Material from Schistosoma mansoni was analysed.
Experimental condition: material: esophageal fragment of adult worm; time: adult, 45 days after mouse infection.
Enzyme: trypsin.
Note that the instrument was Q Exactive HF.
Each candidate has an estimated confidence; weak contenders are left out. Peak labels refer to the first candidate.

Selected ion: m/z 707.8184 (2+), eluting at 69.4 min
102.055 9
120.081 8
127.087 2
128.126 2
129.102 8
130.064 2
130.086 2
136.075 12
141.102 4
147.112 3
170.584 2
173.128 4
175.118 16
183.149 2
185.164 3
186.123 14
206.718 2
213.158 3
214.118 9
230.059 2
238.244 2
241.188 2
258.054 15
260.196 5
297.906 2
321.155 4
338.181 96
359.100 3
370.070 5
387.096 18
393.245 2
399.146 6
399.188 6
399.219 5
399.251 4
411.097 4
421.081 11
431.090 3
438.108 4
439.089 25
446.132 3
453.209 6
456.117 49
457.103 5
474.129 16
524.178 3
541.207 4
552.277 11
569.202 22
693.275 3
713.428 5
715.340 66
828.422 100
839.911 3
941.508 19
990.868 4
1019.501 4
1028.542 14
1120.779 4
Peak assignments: 175.12 y1+ +R, 338.18 y2+ +Y, 453.21 y3+ +D, 552.28 y4+ +V, 715.34 y5+ +Y, 828.42 y6+ +L, 941.51 y7+ +I, 1028.54 y8+ +S, 258.05 b2+ +C[Carbamidomethyl]N[Ammonia-loss], 387.10 b3+ +E, 474.13 b4+ +S, 321.16 y2-NH3+, 370.07 b3-NH3+, 456.12 b4-H2O+, 457.10 b4-NH3+, 569.20 b5-H2O+, 230.06 a2+, 359.10 a3+, 446.13 a4+, 102.06 immonium E, 136.08 immonium Y
Best hit: C[Carbamidomethyl]N[Ammonia-loss]ESILYVDYR
P(correct): 0.75
Other candidates: other (prob. 0.25)
Measured neutral mass: 1413.622 Da